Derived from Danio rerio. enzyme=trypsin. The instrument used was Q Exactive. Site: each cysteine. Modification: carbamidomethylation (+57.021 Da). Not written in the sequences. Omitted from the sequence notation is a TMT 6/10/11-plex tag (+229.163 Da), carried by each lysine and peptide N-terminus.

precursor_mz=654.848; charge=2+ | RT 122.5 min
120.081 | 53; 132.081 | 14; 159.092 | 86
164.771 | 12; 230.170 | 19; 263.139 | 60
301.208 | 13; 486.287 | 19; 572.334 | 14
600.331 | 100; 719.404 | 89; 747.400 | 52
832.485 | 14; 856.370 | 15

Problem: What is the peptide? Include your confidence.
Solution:
1. AANNFLWPF: confident

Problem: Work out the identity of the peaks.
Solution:
263.139 y(2)
301.208 b(1)
486.287 b(3)
600.331 b(4)
747.400 b(5)
572.334 a(4)
719.404 a(5)
120.081 imm(F)
159.092 imm(W)
230.170 cleaved tag

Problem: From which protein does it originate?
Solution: Large ribosomal subunit protein uL30 (rpl7, Q6Q417), residues 201 to 209.